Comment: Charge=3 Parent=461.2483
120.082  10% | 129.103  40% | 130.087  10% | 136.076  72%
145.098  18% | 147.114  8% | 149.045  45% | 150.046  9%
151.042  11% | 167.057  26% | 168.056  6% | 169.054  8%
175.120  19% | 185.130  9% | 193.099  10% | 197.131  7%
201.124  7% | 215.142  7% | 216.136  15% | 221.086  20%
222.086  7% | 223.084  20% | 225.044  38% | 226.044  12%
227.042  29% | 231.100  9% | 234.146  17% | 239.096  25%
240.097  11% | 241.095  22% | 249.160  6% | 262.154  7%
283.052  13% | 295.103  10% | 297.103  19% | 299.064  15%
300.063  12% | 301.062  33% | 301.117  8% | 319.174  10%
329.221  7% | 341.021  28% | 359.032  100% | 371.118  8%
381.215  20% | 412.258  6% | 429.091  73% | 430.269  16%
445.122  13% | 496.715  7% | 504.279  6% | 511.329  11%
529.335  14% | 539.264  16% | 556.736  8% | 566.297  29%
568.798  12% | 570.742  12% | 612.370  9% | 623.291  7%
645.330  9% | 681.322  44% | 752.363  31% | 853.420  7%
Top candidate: SKITVTADGQFSK [0.99]
Modified residues: none; Theoretical neutral mass: 1380.7249 Da; Precursor error: -1.3 ppm; Intensity explained: 26%; Bond coverage: 10 of 12; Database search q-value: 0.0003; Observed mass: 1380.723 Da
Identified fragments: immonium F = 120.082; y1-H2O = 129.103; y1-NH3 = 130.087; y1 = 147.114; b2 = 216.136; y2 = 234.146; int. DGQ = 301.117; b3 = 329.221; y3 = 381.215; b4-H2O = 412.258; b4 = 430.269; b5-H2O = 511.329; b5 = 529.335; y5 = 566.297; b6-H2O = 612.370; y6 = 681.322; y7 = 752.363; y8 = 853.420

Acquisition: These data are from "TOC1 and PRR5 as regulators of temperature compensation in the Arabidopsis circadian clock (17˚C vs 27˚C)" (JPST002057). Organism of origin: Arabidopsis thaliana. The enzyme used for digestion was trypsin. Data were collected with HCD fragmentation on Orbitrap Exploris 480.